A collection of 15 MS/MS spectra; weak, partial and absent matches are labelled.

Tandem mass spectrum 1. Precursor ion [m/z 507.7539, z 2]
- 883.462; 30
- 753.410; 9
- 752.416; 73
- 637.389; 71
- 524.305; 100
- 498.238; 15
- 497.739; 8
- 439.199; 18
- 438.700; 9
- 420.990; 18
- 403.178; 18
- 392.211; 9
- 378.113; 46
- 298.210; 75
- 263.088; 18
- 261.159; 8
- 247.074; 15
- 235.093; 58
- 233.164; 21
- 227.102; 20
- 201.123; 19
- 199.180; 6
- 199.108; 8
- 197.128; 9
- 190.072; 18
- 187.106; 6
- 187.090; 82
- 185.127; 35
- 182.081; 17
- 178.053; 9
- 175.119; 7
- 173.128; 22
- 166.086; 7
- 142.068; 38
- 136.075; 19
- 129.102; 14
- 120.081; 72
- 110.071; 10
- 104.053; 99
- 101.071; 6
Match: MMDIPEIR[Label:13C(6)15N(4)] (confidence 0.99)
Formula: C36[13C]6H73N7[15N]4O13S2 | Bond coverage: 6 of 7
Labelled peaks: 104.053 is Imm-M, 185.127 is y1, 199.108 is internal-PE-CO, 227.102 is internal-PE, 235.093 is a2, 247.074 is internal-MD, 263.088 is b2, 298.210 is y2, 378.113 is b3, 524.305 is y4, 637.389 is y5, 752.416 is y6, 883.462 is y7

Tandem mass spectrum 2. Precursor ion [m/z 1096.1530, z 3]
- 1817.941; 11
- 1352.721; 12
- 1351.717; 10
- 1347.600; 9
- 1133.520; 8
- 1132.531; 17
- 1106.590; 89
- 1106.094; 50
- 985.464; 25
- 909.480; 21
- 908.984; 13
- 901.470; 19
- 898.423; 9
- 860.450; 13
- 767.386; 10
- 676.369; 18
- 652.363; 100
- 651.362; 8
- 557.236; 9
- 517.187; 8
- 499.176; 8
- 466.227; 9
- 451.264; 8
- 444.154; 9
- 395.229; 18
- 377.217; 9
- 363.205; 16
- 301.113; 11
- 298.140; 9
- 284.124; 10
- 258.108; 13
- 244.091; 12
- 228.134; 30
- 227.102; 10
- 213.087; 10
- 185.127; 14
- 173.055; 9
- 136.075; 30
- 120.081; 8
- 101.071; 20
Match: AGVYPEK[Label:13C(6)15N(2)]DQAENEDGAQENTFSMDPQLER[Label:13C(6)15N(4)] (confidence 0.90)
Formula: C124[13C]12H206N32[15N]6O54S | Bond coverage: 7 of 28
Labelled peaks: 101.071 is a2, 120.081 is Imm-F, 136.075 is Imm-Y, 185.127 is y1, 228.134 is b3, 244.091 is internal-DGA, 652.363 is y5, 767.386 is y6, 898.423 is y7, 985.464 is y8, 1132.531 is y9

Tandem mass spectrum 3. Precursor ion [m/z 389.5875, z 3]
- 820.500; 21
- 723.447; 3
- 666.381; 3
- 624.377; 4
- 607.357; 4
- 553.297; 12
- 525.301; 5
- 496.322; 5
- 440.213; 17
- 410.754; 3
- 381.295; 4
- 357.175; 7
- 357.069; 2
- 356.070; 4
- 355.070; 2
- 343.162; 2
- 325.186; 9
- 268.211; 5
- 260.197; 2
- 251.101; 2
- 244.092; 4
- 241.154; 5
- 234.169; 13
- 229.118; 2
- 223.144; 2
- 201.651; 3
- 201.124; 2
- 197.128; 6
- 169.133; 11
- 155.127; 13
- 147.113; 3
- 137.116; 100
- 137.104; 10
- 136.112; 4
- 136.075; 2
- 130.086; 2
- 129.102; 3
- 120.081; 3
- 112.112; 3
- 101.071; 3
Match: LPK[Label:13C(6)15N(2)]PVQDLIK[Label:13C(6)15N(2)] (confidence 0.99)
Formula: C42[13C]12H95N9[15N]4O14 | Bond coverage: 7 of 9
Labelled peaks: 101.071 is Imm-Q, 137.116 is y1-H2O, 155.127 is y1, 268.211 is y2, 381.295 is y3, 410.754 is y7^2+, 496.322 is y4, 607.357 is y5-NH3, 624.377 is y5, 723.447 is y6, 820.500 is y7

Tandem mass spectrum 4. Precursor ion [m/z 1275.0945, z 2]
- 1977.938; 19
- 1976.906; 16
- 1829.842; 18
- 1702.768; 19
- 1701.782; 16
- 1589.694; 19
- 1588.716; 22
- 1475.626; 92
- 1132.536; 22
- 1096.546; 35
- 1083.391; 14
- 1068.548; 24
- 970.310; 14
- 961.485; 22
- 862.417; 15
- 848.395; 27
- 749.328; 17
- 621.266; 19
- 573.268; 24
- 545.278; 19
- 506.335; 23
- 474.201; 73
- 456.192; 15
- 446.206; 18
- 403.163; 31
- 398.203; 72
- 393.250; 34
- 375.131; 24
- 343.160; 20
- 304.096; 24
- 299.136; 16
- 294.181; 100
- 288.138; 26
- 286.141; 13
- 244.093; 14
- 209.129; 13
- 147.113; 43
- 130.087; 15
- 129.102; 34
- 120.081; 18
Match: VADGMVFGALLPC[Carbamidomethyl]EEC[Carbamidomethyl]SGQLVFK with a sodium ion in place of a proton (+21.982 Da); the site is not settled (confidence 0.90)
Labelled peaks: 120.081 is Imm-F, 129.102 is y1-H2O, 130.087 is y1-NH3, 147.113 is y1, 244.093 is internal-ADG, 286.141 is b3, 288.138 is internal-GMV, 294.181 is y2, 304.096 is internal-DGM, 343.160 is b4, 375.131 is internal-ADGM, 393.250 is y3, 403.163 is internal-DGMV, 446.206 is a5, 456.192 is b5-H2O, 474.201 is b5, 506.335 is y4, 545.278 is a6, 573.268 is b6, 848.395 is b9, 961.485 is b10, 1132.536 is y20^2+, 1475.626 is y12, 1588.716 is y13, 1701.782 is y14, 1829.842 is y16, 1976.906 is y17

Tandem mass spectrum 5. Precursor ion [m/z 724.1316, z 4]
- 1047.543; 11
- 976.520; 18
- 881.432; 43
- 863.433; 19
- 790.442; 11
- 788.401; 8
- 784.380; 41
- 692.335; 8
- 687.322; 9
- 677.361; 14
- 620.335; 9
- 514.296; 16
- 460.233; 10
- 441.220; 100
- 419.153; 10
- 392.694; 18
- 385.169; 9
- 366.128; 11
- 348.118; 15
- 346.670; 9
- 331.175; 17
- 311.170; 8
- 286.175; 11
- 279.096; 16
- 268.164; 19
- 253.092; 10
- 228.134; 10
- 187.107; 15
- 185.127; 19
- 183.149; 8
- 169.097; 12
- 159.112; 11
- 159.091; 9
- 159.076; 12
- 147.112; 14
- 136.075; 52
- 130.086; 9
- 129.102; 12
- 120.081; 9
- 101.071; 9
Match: VSVAAGSEEDHK[Label:13C(6)15N(2)]LGTLSLPLPPAQTSDR[Label:13C(6)15N(4)] (confidence 0.60); other (confidence 0.40)
Labelled peaks: 101.071 is Imm-Q, 159.076 is internal-GT, 159.112 is a2, 169.097 is b2-H2O, 185.127 is y1, 187.107 is b2, 253.092 is internal-DH, 268.164 is b3-H2O, 286.175 is b3, 392.694 is y7^2+, 441.220 is y8^2+, 687.322 is y6, 784.380 is y7, 881.432 is y8

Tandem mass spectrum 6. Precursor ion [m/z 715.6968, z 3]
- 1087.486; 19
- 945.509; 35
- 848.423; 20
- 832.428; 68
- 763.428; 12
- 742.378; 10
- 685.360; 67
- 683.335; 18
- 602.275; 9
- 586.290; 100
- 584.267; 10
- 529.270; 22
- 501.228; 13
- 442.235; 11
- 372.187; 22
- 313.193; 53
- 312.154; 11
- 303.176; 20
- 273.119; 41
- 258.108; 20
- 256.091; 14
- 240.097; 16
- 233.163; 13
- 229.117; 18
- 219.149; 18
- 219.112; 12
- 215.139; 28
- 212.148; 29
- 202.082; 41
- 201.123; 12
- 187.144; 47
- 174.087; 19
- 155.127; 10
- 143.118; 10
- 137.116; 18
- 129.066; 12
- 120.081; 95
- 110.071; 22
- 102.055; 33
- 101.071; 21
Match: NSAVETVEQELLFVGSETGK[Label:13C(6)15N(2)] (confidence 0.99)
Formula: C86[13C]6H149N21[15N]2O35 | Bond coverage: 15 of 19
Labelled peaks: 101.071 is Imm-Q, 102.055 is Imm-E, 120.081 is Imm-F, 137.116 is y1-H2O, 155.127 is y1, 174.087 is a2, 201.123 is internal-TV, 202.082 is b2, 212.148 is y2, 229.117 is internal-VE, 240.097 is internal-EQ-H2O, 256.091 is b3-NH3, 258.108 is internal-EQ, 273.119 is b3, 313.193 is y3, 372.187 is b4, 442.235 is y4, 501.228 is b5, 529.270 is y5, 584.267 is b6-H2O, 586.290 is y6, 602.275 is b6, 683.335 is b7-H2O, 685.360 is y7, 832.428 is y8, 945.509 is y9, 1087.486 is b10

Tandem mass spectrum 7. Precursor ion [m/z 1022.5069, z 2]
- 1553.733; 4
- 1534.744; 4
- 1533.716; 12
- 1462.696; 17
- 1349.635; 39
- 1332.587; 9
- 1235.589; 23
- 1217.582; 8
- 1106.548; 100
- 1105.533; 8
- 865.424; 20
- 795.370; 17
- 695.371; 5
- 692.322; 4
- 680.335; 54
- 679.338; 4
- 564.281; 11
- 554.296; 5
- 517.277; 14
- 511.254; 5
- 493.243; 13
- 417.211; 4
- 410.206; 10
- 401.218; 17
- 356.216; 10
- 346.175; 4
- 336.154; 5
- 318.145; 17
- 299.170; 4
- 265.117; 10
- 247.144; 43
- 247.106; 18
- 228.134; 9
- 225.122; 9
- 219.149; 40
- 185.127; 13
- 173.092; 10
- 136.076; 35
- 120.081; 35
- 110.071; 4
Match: FVYTALNEPTIDYGFQR[Label:13C(6)15N(4)] (confidence 0.99)
Formula: C89[13C]6H136N18[15N]4O28 | Bond coverage: 10 of 16
Labelled peaks: 120.081 is Imm-F, 136.076 is Imm-Y, 173.092 is internal-TA, 185.127 is y1, 219.149 is a2, 228.134 is internal-LN, 247.106 is internal-YT-H2O, 247.144 is b2, 265.117 is internal-YT, 299.170 is internal-ALN, 318.145 is internal-YTA-H2O, 336.154 is internal-YTA, 410.206 is b3, 493.243 is b4-H2O, 511.254 is b4, 517.277 is y4, 564.281 is b5-H2O, 680.335 is y5, 695.371 is b6, 795.370 is y6, 1106.548 is y9, 1217.582 is y10-H2O, 1235.589 is y10, 1349.635 is y11

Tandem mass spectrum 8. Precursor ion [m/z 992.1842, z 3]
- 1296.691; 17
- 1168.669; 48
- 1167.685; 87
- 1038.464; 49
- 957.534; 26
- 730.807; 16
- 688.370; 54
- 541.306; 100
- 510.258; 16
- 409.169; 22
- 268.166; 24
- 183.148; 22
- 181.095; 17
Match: EPEAAGPVGTEPTVETLEPLGVLFPSTTK[Label:13C(6)15N(2)] (confidence 0.60); other (confidence 0.40)
Labelled peaks: 268.166 is internal-PLG, 409.169 is b4-H2O, 541.306 is y5, 688.370 is y6, 957.534 is y9, 1038.464 is b11, 1167.685 is y11

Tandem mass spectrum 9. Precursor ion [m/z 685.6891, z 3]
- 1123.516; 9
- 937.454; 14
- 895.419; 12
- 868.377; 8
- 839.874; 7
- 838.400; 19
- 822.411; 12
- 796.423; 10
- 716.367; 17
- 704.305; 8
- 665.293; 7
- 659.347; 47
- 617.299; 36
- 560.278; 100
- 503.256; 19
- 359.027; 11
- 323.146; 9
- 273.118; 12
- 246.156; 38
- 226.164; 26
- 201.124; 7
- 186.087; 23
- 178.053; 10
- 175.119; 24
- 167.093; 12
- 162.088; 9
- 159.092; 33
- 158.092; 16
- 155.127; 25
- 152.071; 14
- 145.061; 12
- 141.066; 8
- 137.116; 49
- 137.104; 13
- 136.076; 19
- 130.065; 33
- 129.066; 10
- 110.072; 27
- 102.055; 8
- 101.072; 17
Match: LDELR[Label:13C(6)15N(4)]GQDEGK[Label:13C(6)15N(2)]AQELEAK[Label:13C(6)15N(2)] (confidence 0.80); other (confidence 0.20)
Labelled peaks: 101.072 is Imm-Q, 102.055 is Imm-E, 137.116 is y1-H2O, 155.127 is y1, 201.124 is a2, 226.164 is y2, 796.423 is y7, 937.454 is b8, 1123.516 is b10

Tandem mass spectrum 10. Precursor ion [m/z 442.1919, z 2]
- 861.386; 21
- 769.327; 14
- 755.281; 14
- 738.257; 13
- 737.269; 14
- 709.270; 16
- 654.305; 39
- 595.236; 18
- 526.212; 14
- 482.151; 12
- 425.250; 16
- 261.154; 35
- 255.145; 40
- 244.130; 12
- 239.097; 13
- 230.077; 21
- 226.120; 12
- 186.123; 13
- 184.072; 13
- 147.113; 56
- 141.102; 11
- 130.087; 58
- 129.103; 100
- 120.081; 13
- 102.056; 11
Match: NDEELNK and a sodium ion in place of a proton (+21.982 Da), position not fixed by the fragments (confidence 0.90)
Labelled peaks: 102.056 is Imm-E, 129.103 is y1-H2O, 130.087 is y1-NH3, 147.113 is y1, 230.077 is b2, 244.130 is y2-NH3, 261.154 is y2, 654.305 is y5, 709.270 is a6, 737.269 is b6, 769.327 is y6

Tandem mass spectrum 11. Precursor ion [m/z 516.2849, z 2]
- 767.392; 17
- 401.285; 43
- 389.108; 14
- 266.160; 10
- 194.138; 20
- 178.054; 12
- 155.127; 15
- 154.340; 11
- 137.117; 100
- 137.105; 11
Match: K[Label:13C(6)15N(2)]QMSK[Label:13C(6)15N(2)]EEK[Label:13C(6)15N(2)] (confidence 0.80); other (confidence 0.20)
Labelled peaks: 137.117 is y1-H2O, 155.127 is y1, 266.160 is y2-H2O, 767.392 is y6

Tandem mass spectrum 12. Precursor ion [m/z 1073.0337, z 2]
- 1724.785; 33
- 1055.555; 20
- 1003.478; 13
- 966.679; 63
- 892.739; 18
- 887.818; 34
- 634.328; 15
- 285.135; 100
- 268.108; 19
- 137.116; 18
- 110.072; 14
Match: FHK[Label:13C(6)15N(2)]PEEANEPPLNPHGSAR[Label:13C(6)15N(4)] (confidence 0.60); other (confidence 0.40)
Labelled peaks: 110.072 is Imm-H, 285.135 is b2, 634.328 is y6, 1055.555 is y10

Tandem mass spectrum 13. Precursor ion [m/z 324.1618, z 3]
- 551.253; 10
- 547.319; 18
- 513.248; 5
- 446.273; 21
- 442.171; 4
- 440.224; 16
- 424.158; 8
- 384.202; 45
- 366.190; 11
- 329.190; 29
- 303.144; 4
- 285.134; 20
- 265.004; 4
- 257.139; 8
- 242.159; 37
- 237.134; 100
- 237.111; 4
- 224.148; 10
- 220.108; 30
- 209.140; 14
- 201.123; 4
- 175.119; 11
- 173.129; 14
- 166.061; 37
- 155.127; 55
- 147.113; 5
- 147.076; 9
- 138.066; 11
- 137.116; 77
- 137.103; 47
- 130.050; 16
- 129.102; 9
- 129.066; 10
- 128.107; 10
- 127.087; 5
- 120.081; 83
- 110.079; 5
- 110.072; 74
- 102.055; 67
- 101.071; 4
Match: VHFEESSK[Label:13C(6)15N(2)] (confidence 0.99)
Formula: C36[13C]6H63N9[15N]2O15 | Bond coverage: 6 of 7
Labelled peaks: 102.055 is Imm-E, 110.072 is Imm-H, 120.081 is Imm-F, 137.116 is y1-H2O, 155.127 is y1, 209.140 is a2, 224.148 is y2-H2O, 237.134 is b2, 242.159 is y2, 285.134 is y5-H2O^2+, 329.190 is y3, 366.190 is b3-H2O, 384.202 is b3, 440.224 is y4-H2O, 513.248 is b4

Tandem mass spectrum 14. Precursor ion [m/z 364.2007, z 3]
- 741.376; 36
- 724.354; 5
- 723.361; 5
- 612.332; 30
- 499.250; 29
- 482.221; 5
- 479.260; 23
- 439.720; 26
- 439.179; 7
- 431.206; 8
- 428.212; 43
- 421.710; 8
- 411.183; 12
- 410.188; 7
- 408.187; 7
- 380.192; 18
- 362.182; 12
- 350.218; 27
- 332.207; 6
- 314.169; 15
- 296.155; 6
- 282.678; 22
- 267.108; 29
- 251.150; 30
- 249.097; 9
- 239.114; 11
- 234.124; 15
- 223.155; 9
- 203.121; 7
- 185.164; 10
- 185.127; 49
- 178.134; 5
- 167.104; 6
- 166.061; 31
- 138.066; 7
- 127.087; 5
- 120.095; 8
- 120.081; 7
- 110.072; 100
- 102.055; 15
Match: VIHELANER[Label:13C(6)15N(4)] (confidence 0.99)
Formula: C40[13C]6H77N11[15N]4O15 | Bond coverage: 7 of 8
Labelled peaks: 102.055 is Imm-E, 110.072 is Imm-H, 185.127 is y1, 185.164 is a2, 223.155 is internal-IH-CO, 239.114 is internal-HE-CO, 249.097 is internal-HE-H2O, 251.150 is internal-IH, 267.108 is internal-HE, 314.169 is y2, 332.207 is b3-H2O, 350.218 is b3, 362.182 is internal-IHE-H2O, 380.192 is internal-IHE, 411.183 is y3-NH3, 428.212 is y3, 431.206 is y7-NH3^2+, 439.720 is y7^2+, 479.260 is b4, 482.221 is y4-NH3, 499.250 is y4, 612.332 is y5, 723.361 is y6-H2O, 724.354 is y6-NH3, 741.376 is y6

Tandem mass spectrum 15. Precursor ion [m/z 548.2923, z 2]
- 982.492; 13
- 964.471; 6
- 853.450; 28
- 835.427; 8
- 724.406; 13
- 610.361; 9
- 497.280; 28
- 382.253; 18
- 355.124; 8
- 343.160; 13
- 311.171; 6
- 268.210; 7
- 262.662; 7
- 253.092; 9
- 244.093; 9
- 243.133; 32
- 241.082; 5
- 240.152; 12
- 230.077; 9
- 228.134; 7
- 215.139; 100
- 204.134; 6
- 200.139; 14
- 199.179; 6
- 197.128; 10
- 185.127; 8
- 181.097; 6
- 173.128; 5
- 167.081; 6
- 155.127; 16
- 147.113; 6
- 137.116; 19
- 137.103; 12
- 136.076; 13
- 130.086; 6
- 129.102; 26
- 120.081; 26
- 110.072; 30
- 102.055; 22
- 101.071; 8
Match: LEENIDNIK[Label:13C(6)15N(2)] (confidence 0.99)
Formula: C40[13C]6H78N10[15N]2O18 | Bond coverage: 8 of 8
Labelled peaks: 102.055 is Imm-E, 137.116 is y1-H2O, 155.127 is y1, 200.139 is internal-NI-CO, 215.139 is a2, 228.134 is internal-NI, 230.077 is internal-DN, 243.133 is b2, 244.093 is internal-EN, 268.210 is y2, 343.160 is internal-NID, 382.253 is y3, 497.280 is y4, 610.361 is y5, 724.406 is y6, 853.450 is y7, 964.471 is y8-H2O, 982.492 is y8

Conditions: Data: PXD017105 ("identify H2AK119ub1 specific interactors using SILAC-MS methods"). The sample is from Homo sapiens. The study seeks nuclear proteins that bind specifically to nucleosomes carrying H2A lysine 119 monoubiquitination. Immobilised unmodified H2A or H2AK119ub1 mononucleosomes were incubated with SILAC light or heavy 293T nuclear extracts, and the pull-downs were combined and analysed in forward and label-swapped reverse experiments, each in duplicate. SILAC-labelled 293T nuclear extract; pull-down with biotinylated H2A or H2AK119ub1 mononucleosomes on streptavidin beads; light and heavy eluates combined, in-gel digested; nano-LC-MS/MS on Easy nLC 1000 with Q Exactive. Conditions of this sample: strain: HEK293T; material: nuclear extract pull-down; extract: mononucleosome pull-down, in-gel digest; bait: H2AK119ub1 mononucleosome and unmodified H2A mononucleosome mixed. Enzymatic digestion was performed using trypsin. Fragment spectra were generated by HCD and measured on Q Exactive.